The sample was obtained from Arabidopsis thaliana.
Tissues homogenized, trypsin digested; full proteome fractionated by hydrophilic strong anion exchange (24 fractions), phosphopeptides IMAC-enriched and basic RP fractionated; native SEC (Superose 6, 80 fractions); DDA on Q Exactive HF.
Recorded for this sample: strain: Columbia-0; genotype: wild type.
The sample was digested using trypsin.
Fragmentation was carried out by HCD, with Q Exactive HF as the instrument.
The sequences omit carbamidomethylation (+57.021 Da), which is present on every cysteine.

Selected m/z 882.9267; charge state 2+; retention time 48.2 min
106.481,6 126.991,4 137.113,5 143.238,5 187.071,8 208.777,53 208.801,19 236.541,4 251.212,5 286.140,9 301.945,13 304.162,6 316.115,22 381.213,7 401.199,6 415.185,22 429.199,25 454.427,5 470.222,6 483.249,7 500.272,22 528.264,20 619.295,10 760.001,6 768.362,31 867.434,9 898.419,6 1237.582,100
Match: VGEELPASDVPTHEER
Reliability: 90%
Molecular formula: C74H117N21O29; Calculated monoisotopic mass: 1763.8326 Da; Explained intensity: 67%; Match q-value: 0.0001; Precursor neutral mass: 1763.839 Da; Order not shown by the fragments: V1-E3, P6-D9, P11-E14, E15-R16
Explained peaks:
304.16: y2
768.36: y6
867.43: y7
1237.58: y11
619.30: y11^2
286.14: b3
415.19: b4
528.26: b5
898.42: b9
500.27: a5
187.07: int GE
316.12: int GEE
429.20: int GEEL
470.22: int PASDV